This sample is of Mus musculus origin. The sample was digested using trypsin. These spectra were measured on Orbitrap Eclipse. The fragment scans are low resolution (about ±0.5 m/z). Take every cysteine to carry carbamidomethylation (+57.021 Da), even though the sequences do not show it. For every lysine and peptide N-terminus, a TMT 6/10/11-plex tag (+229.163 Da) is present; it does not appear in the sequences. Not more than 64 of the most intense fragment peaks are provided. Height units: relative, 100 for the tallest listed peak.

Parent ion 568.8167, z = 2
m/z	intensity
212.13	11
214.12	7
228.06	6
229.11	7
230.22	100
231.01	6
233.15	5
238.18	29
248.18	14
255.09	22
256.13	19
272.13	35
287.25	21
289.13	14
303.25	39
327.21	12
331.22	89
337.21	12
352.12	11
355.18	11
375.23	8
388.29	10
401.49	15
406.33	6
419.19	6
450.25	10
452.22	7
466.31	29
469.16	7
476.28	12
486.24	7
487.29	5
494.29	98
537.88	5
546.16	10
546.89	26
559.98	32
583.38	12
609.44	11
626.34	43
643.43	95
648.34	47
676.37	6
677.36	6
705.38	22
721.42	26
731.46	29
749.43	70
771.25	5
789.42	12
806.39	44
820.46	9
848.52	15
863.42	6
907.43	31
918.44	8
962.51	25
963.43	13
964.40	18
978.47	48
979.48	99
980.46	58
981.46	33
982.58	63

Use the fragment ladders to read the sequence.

At charge 2+, a precursor m/z of 568.8167 gives a neutral mass of 1135.619 Da.

Beginning at water plus a proton (19.018), read the y ions from the C-terminus:
y2 289.13: +270.11 = tentatively N + R, order unknown
y3 388.29: +99.16 = V
y5 546.16: +157.87 = tentatively A + S, or G + T, order unknown
y6 643.43: +97.27 = P
y7 806.39: +162.96 = Y
Subtracting the last y ion from MH+: 330.24 = T with the terminal +229.16

Reading from the N-terminal end, the b series starts at a proton (1.007):
b1 331.22: +330.21 = T with the terminal +229.16
b2 494.29: +163.07 = Y
b4 648.34: +154.05 = tentatively G + P, order unknown
b5 749.43: +101.09 = T
b6 848.52: +99.09 = V
b7 962.51: +113.99 = N
Difference between MH+ less water and the last b ion: 156.11 = R

From b 648.34, y 546.16 and the neutral mass: 56.87 = G

Matched to TYPGTVNR, 1135.619 Da calc.

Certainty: 99%
Peak identities: y2 at 289.13, a1 at 303.25, b1 at 331.22, y3 at 388.29, a2 at 466.31, b2-H2O at 476.28, b2 at 494.29, y5 at 546.16, precursor-H2O²⁺ at 559.98, y6 at 643.43, b4 at 648.34, a5 at 721.42, b5-H2O at 731.46, b5 at 749.43, y7-NH3 at 789.42, y7 at 806.39, a6 at 820.46, b6 at 848.52, b7 at 962.51, b7+i at 963.43